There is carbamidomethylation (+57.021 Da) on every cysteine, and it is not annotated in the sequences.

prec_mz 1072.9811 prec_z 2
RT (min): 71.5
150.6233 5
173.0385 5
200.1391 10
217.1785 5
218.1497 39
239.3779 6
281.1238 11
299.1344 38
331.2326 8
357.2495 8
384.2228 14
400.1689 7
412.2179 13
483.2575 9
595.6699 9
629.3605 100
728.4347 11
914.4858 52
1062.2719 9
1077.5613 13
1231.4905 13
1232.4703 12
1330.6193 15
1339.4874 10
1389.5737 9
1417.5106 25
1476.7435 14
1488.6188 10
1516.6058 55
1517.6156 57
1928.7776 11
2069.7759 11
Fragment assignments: 218.1497 y2 +AK | 331.2326 y3 +I | 629.3605 y6 +PSN | 728.4347 y7 +V | 914.4858 y9 +GE | 1077.5613 y10 +Y | 1231.4905 b10 | 1417.5106 b12 +GE | 1516.6058 b13 +V | 200.1391 y2-H2O | 281.1238 int PSN-H2O | 299.1344 int PSN | 412.2179 int PSNI | 483.2575 int PSNIA | 1517.6156 b13 isotope
Match: GTYSMEFDHYGEVPSNIAK (confidence 90%)
Chemical formula: C95H137N23O32S
Precursor mass error: -2.1 ppm
Backbone bonds with an ion: 6 of 18
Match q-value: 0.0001
Protein: Elongation factor G (fusA, P56002)
Protein positions: 666-684
Protein's organism: Helicobacter pylori
Residues whose order the peaks leave open: G1-H9, G11-E12, P14-N16, A18-K19

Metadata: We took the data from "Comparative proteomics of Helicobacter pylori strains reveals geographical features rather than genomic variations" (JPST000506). The sample: organism: Helicobacter pylori. Proteolysis: trypsin.